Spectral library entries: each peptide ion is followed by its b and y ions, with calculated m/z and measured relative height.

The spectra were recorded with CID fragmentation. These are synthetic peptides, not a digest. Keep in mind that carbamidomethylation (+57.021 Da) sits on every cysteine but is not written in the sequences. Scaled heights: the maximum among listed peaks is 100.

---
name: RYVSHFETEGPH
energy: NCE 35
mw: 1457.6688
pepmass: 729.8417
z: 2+
moz: [253.130, 310.151, 320.172, 395.703, 419.240, 439.194, 460.225, 506.272, 510.749, 540.241, 575.270, 603.781, 643.331, 651.791, 652.307, 669.284, 790.399, 816.352, 919.442, 953.411, 1020.490, 1040.443, 1139.512, 1149.532, 1206.554, 1302.575, 1303.607]
intensity: [17, 44, 4, 5, 11, 9, 12, 13, 4, 54, 7, 42, 72, 24, 54, 27, 41, 34, 84, 13, 26, 22, 6, 100, 67, 11, 8]
assignment: ["y2", "y3", "b2", "b6^2+", "b3", "y4", "b7^2+", "b4", "b8^2+", "y5", "b9^2+", "b10^2+", "b5", "y11^2+", "b11^2+", "y6", "b6", "y7", "b7", "y8", "b8", "y9", "y10", "b9", "b10", "y11", "b11"]

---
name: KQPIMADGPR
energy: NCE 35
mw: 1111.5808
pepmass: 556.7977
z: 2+
moz: [257.161, 329.193, 380.195, 428.721, 444.220, 492.750, 515.257, 598.338, 646.298, 759.382, 784.402, 856.435, 984.493]
intensity: [7, 25, 2, 3, 6, 9, 8, 1, 8, 3, 18, 100, 10]
assignment: ["b2", "y3", "y7^2+", "y8^2+", "y4", "y9^2+", "y5", "b5", "y6", "y7", "b7", "y8", "y9"]

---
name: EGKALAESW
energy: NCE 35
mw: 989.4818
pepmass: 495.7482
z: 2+
moz: [187.071, 205.097, 292.129, 386.203, 393.703, 402.716, 421.172, 570.325, 605.293, 676.330, 699.367, 786.399, 804.425]
intensity: [2, 42, 100, 2, 2, 14, 26, 6, 4, 3, 21, 24, 1]
assignment: ["b2", "y1", "y2", "b4", "b8^2+", "y7^2+", "y3", "b6", "y5", "y6", "b7", "b8", "y7"]

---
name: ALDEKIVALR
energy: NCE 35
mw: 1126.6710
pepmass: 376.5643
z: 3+
moz: [185.128, 229.658, 288.203, 300.155, 335.692, 359.240, 385.226, 414.769, 458.309, 472.282, 528.824, 557.293, 670.377]
intensity: [8, 3, 2, 2, 2, 9, 2, 5, 4, 100, 5, 2, 3]
assignment: ["b2", "y4^2+", "y2", "b3", "b6^2+", "y3", "b7^2+", "y7^2+", "y4", "y8^2+", "y9^2+", "b5", "b6"]

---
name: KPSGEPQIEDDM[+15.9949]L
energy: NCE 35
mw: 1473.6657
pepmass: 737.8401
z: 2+
moz: [226.155, 279.137, 313.187, 394.164, 499.251, 509.191, 596.304, 598.775, 638.234, 672.293, 724.362, 751.318, 837.446, 879.376, 966.489, 976.429, 1081.516, 1105.472, 1162.493, 1196.543, 1249.525]
intensity: [5, 10, 1, 9, 73, 17, 5, 9, 28, 100, 26, 14, 94, 1, 63, 79, 22, 1, 4, 26, 8]
assignment: ["b2", "y2", "b3", "y3", "b5", "y4", "b6", "b11^2+", "y5", "b12^2+", "b7", "y6", "b8", "y7", "b9", "y8", "b10", "y9", "y10", "b11", "y11"]

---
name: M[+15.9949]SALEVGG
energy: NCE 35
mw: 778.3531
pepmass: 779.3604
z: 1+
moz: [235.075, 306.112, 419.196, 474.256, 545.293, 548.238, 647.307, 704.328]
intensity: [3, 5, 8, 4, 3, 37, 100, 25]
assignment: ["b2", "b3", "b4", "y5", "y6", "b5", "b6", "b7"]

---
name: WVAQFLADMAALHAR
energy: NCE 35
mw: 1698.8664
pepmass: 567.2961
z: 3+
moz: [286.155, 357.192, 383.215, 385.211, 478.243, 496.299, 534.785, 608.319, 638.373, 672.348, 707.867, 757.401]
intensity: [6, 1, 3, 2, 3, 2, 3, 8, 1, 6, 100, 11]
assignment: ["b2", "b3", "y3", "y7^2+", "y9^2+", "y4", "y10^2+", "y11^2+", "y6", "y12^2+", "y13^2+", "y14^2+"]

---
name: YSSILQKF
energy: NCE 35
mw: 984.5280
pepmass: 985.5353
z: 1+
moz: [294.181, 338.135, 422.240, 451.219, 535.324, 564.303, 648.408, 692.361, 735.440, 820.456, 822.472]
intensity: [15, 4, 28, 12, 59, 37, 15, 100, 49, 79, 10]
assignment: ["y2", "b3", "y3", "b4", "y4", "b5", "y5", "b6", "y6", "b7", "y7"]

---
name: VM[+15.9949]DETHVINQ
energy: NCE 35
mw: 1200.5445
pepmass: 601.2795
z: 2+
moz: [261.119, 374.203, 471.223, 473.272, 528.245, 551.745, 592.228, 729.287, 828.356, 941.440, 955.448, 1055.483]
intensity: [44, 6, 12, 6, 19, 19, 25, 12, 19, 100, 25, 38]
assignment: ["y2", "y3", "b8^2+", "y4", "b9^2+", "y9^2+", "b5", "b6", "b7", "b8", "y8", "b9"]